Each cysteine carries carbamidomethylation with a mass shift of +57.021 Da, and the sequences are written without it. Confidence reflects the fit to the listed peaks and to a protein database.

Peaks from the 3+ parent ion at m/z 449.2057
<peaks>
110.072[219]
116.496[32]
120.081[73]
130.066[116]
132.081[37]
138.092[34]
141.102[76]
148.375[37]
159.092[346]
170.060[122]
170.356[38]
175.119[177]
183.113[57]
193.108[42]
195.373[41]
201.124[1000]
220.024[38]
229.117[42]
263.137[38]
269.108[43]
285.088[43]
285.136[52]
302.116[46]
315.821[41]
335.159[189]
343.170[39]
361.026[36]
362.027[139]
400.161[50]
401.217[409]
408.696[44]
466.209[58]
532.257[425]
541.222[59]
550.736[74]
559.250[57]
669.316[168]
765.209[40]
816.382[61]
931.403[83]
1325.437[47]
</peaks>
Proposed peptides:
1) DLWDFHMPER (99%)
Mods: none
Elemental formula: C61H84N16O17S
Calculated mass: 1344.5921 Da
Precursor mass error: +2.3 ppm
From protein: Synaptonemal complex central element protein 1 (SYCE1, Q8N0S2)
Organism: Homo sapiens
Observed mass: 1344.595 Da
Peak identities:
110.072: imm. H
120.081: imm. F
159.092: imm. W
175.119: y1
201.124: a2
229.117: b2
269.108: HM internal
285.136: FH internal
302.116: WD internal
335.159: y5++
400.161: DFH internal
401.217: y3
408.696: y6++
466.209: y7++
532.257: y4
550.736: y8-NH3++
559.250: y8++
669.316: y5
816.382: y6
931.403: y7

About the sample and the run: The sample analysed here came from Homo sapiens. Sample conditions: material: prostate tissue, FFPE radical prostatectomy; extract: whole cell protein extract, FASP digest; method: super-SILAC spike-in, SAX fractionation, Q Exactive. Digestion: trypsin. The method of fragmentation was HCD.